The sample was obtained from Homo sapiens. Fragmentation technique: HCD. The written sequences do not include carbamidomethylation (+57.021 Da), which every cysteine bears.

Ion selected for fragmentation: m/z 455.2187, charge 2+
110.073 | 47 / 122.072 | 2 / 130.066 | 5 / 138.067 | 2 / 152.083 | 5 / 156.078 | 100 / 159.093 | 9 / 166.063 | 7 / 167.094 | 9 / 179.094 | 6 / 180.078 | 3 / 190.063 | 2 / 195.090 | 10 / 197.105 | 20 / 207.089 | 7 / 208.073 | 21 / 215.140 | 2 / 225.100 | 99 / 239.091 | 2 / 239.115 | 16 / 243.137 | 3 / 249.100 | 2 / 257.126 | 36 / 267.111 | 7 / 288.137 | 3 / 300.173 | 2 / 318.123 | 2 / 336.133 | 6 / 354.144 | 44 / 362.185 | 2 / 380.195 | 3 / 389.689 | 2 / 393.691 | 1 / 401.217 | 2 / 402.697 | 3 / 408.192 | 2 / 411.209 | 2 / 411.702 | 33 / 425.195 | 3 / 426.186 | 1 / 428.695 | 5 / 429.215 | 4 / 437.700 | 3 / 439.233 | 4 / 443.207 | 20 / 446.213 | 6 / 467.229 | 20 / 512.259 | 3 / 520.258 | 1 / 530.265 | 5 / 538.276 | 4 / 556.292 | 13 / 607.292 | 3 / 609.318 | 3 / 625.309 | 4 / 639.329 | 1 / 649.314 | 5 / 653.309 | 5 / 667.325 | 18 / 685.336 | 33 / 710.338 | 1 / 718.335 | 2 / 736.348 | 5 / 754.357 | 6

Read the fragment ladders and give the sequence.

A neutral mass of 908.423 Da follows from the precursor at m/z 455.2187 with charge 2+.

y series, C-terminal end first, starting from the mass of water plus a proton (19.018):
y1 156.078: +137.060 = H
y2 257.126: +101.048 = T
y3 443.207: +186.081 = W
y4 556.292: +113.085 = L/I
y5 685.336: +129.044 = E
Subtract the last y ion from the whole peptide (MH+): 224.09 = a gap consistent with H + S

The b ions, taken from the N-terminus, build up from a proton (1.007):
b2 225.100: +224.093 = a gap consistent with H + S
b3 354.144: +129.044 = E
b4 467.229: +113.085 = L/I
b5 653.309: +186.080 = W
b6 754.357: +101.048 = T
Delta (MH+ - H2O - last b): 137.06 = H

Putting the steps together: <gap 224.093>ELWTH. This is not a full sequence. L is written for L/I.

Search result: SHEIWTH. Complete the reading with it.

224.093 = SH (calculated 224.091)
Its calculated mass is 908.414 Da, and the precursor gives 908.423.

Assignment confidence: 99%
Interpreted peaks: H immonium = 110.073, y1-H2O = 138.067, y1 = 156.078, W immonium = 159.093, a2 = 197.105, b2-H2O = 207.089, internal-EI-CO = 215.140, b2 = 225.100, y2-H2O = 239.115, internal-EI = 243.137, internal-HE-H2O = 249.100, y2 = 257.126, internal-HE = 267.111, internal-WT = 288.137, internal-IW = 300.173, b3-H2O = 336.133, b3 = 354.144, internal-HEI-H2O = 362.185, internal-HEI = 380.195, y6-H2O(2+) = 402.697, internal-EIW-H2O = 411.209, y6(2+) = 411.702, y3-H2O = 425.195, internal-EIW = 429.215, a4 = 439.233, y3 = 443.207, prec-H2O(2+) = 446.213, b4 = 467.229, internal-EIWT = 530.265, y4-H2O = 538.276, y4 = 556.292, b5 = 653.309, y5-H2O = 667.325, y5 = 685.336, b6-H2O = 736.348, b6 = 754.357